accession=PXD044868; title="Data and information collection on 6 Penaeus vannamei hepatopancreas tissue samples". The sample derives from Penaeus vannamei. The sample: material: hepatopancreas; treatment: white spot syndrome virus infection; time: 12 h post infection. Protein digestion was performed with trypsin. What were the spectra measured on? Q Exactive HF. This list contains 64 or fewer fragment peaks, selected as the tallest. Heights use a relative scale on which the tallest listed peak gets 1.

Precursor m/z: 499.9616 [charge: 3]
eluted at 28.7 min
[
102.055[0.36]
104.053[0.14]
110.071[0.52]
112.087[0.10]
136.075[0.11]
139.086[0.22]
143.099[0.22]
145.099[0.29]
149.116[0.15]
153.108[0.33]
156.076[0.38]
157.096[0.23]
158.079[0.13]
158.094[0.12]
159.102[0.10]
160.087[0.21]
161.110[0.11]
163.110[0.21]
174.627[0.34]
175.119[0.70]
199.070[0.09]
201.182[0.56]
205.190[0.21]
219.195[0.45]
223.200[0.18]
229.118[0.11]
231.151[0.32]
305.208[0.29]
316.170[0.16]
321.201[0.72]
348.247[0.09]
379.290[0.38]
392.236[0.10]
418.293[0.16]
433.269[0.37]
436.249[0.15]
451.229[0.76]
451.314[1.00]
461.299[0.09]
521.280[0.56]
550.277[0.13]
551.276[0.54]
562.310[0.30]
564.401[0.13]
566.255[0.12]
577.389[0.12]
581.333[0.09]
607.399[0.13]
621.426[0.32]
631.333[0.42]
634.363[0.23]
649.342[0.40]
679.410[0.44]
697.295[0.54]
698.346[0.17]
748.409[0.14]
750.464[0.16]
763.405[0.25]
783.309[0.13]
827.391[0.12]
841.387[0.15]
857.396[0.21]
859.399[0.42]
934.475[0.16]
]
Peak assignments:
y1	451.31
y2	564.40
y3	621.43
y4	750.46
b1	433.27
b2	562.31
b3	649.34
b4	748.41
b6	934.48
b3-H2O	631.33
Imm-E	102.06
Possible sequences: {"(+304.21)-QESVEGLK(+304.21)": "firm"}
Monoisotopic mass: 1496.8660 Da
Share of listed intensity explained: 21%
Bonds covered: 7 of 7
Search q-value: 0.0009
Precursor neutral mass: 1496.863 Da